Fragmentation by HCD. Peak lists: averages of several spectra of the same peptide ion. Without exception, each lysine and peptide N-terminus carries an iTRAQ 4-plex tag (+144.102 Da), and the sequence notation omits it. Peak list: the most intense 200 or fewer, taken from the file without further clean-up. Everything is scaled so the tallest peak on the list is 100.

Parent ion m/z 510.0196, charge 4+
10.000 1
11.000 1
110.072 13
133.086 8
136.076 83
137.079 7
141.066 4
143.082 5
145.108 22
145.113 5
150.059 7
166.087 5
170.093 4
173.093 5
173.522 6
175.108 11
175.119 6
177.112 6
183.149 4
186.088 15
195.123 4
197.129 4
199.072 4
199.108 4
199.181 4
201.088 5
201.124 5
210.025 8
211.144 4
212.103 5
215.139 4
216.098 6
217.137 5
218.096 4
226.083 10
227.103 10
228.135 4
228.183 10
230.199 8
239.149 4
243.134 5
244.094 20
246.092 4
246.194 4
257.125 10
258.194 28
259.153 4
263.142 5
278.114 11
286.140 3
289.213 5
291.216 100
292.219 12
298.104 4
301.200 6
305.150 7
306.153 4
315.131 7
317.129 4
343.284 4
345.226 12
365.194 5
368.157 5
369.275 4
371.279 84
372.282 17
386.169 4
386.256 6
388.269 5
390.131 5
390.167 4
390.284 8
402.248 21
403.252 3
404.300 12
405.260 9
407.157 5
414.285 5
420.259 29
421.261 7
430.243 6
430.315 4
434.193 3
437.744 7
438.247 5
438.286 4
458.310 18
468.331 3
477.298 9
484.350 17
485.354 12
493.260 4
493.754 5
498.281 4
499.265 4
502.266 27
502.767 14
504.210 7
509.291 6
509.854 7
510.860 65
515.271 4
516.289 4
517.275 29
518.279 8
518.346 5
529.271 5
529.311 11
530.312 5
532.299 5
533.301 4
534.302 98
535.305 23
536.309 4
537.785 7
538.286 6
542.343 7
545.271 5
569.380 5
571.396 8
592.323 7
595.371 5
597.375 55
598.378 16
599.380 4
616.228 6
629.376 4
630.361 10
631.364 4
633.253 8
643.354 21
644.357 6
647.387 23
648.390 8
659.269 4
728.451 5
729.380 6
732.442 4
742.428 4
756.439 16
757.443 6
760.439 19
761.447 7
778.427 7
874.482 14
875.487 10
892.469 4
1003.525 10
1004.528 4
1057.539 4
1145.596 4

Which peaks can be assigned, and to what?
immonium Y at 136.076, immonium Y iso1 at 137.079, int AA at 143.082, whole tag at 145.108, int EA-CO at 173.093, int IP-CO at 183.149, int AN at 186.088, int PE-CO at 199.108, int EA at 201.088, int IP at 211.144, int NE-CO at 216.098, int NM-CO at 218.096, int NE-H2O at 226.083, int PE at 227.103, int LN at 228.135, a1 at 230.199, int NE at 244.094, int NM at 246.092, int AAN at 257.125, b1 at 258.194, int YN at 278.114, y1 at 291.216, y1 iso1 at 292.219, int NEA at 315.131, int ANM at 317.129, a2 at 343.284, b2 at 371.279, b2 iso1 at 372.282, int NEAA at 386.169, int PEY at 390.167, y2-H2O at 402.248, y2-H2O iso1 at 403.252, int EYN at 407.157, y2 at 420.259, y2 iso1 at 421.261, b3 at 468.331, int PEYN at 504.210, y3-H2O at 516.289, y3-NH3 at 517.275, y3-NH3 iso1 at 518.279, y3 at 534.302, y3 iso1 at 535.305, y3 iso2 at 536.309, a4 at 569.380, b4 at 597.375, b4 iso1 at 598.378, b4 iso2 at 599.380, y4-H2O at 629.376, y4-NH3 at 630.361, y4-NH3 iso1 at 631.364, int PEYNE at 633.253, y4 at 647.387, y4 iso1 at 648.390, a5 at 732.442, b5-H2O at 742.428, b5 at 760.439, b5 iso1 at 761.447, y5 at 778.427, b6 at 874.482, b6 iso1 at 875.487, y6 at 892.469, b7 at 1003.525, b7 iso1 at 1004.528, b8-NH3 at 1057.539, b9 at 1145.596

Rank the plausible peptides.
#1 LIPEYNEAANMLNEK	99%

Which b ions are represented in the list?
b1, b2, b3, b4, b5, b6, b7 and b9.